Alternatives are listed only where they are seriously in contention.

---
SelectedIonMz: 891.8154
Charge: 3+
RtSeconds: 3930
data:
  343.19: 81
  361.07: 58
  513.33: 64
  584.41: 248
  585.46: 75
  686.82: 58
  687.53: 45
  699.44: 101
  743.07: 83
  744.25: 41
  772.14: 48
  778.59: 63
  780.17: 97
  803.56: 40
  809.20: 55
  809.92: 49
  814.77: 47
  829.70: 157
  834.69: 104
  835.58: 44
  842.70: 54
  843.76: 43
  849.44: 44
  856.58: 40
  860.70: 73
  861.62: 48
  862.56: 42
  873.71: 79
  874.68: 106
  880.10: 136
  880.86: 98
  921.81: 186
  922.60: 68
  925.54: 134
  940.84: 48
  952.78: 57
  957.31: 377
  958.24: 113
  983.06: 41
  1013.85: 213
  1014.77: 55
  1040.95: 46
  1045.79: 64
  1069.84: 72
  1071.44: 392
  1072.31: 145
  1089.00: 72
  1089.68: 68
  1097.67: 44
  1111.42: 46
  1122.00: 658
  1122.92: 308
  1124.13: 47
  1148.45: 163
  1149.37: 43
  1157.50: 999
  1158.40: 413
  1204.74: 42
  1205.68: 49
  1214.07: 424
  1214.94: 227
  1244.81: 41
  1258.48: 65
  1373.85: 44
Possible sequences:
#1 C[+57.0215]SIATDIAALVADKGFDLLDAPIKR [50%]
#2 C[+57.0215]SIATDIAAIVADKGFDLLDAPIKR [50%]
These differ only by I and L, which have the same mass.
Fragment annotation (best match): 1157.50 -> y22++ | 1122.00 -> y21++ | 1214.07 -> y23++ | 1071.44 -> y20++ | 957.31 -> y18++ | 584.41 -> y5 | 1013.85 -> y19++ | 921.81 -> y17++ | 829.70 -> y15++ | 925.54 -> y8 | 699.44 -> y6 | 780.17 -> y14++ | 343.19 -> b3-H2O | 585.46 -> y5 13C | 513.33 -> y4 | 1045.79 -> b20++ | 361.07 -> b3 | 686.82 -> y12++ | 1097.67 -> b11-H2O | 1244.81 -> y11

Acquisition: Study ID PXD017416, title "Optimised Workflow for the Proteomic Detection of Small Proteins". The biological material was derived from Bacillus subtilis subsp. subtilis str. 168. Sample conditions: strain: 168 trp+; material: cells (intracellular proteins); extract: Arg-C digest; method: LTQ Orbitrap Elite, CID. The spectra were recorded with CID fragmentation. Fragment masses are of low resolution, good to about 0.5 m/z.